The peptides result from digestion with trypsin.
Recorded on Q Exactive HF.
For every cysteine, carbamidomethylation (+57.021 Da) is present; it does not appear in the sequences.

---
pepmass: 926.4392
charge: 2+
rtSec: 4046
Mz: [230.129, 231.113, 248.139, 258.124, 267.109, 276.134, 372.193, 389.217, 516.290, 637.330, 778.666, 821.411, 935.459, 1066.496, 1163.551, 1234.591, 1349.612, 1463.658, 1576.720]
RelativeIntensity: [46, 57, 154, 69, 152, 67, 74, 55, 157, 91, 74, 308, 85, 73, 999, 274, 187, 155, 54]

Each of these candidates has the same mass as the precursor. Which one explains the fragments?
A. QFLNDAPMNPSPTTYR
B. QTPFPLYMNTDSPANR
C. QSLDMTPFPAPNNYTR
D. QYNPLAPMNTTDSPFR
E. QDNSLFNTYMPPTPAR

Candidate A, QFLNDAPMNPSPTTYR. The b and y ions that match come to 10 for A, 0 for B, 1 for C, 0 for D and 0 for E.

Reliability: secure
Ion assignments: 637.330 = y5 | 821.411 = y7 +PS | 935.459 = y8 +N | 1066.496 = y9 +M | 1163.551 = y10 +P | 1234.591 = y11 +A | 1349.612 = y12 +D | 1463.658 = y13 +N | 276.134 = b2 +QF | 389.217 = b3 +L | 258.124 = b2-H2O | 372.193 = b3-NH3 | 248.139 = a2